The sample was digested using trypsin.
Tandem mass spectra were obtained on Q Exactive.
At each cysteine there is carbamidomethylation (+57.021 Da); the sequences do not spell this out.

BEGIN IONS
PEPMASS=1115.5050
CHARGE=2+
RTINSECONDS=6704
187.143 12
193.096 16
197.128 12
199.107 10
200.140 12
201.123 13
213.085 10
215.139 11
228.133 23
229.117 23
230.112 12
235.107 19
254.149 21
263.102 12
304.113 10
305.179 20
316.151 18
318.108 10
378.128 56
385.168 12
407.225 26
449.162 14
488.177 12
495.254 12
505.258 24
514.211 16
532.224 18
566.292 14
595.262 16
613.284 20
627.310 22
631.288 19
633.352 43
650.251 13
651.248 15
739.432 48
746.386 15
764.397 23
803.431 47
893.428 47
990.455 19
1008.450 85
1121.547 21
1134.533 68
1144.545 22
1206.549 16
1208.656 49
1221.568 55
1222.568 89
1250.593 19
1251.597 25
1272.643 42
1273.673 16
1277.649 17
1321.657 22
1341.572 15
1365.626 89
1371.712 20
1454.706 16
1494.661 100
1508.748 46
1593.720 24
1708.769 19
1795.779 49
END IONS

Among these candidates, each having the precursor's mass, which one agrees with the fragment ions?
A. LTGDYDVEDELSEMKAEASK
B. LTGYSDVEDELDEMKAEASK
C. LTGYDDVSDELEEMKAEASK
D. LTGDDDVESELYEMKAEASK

B, sequence LTGYSDVEDELDEMKAEASK. The b and y ion matches total 7 for A, 15 for B, 8 for C and 7 for D.

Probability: 0.99
Interpreted peaks: 187.14 = a2, 197.13 = b2-H2O, 200.14 = KA internal, 201.12 = VE-CO internal, 215.14 = b2, 229.12 = VE internal, 254.15 = b3-H2O, 305.18 = y3, 505.26 = y5, 633.35 = y6, 746.39 = y7-H2O, 764.40 = y7, 893.43 = y8, 990.46 = y9-H2O, 1008.45 = y9, 1121.55 = y10, 1222.57 = b11, 1250.59 = y11, 1251.60 = y11 isotope, 1365.63 = y12, 1494.66 = y13, 1593.72 = y14, 1708.77 = y15, 1795.78 = y16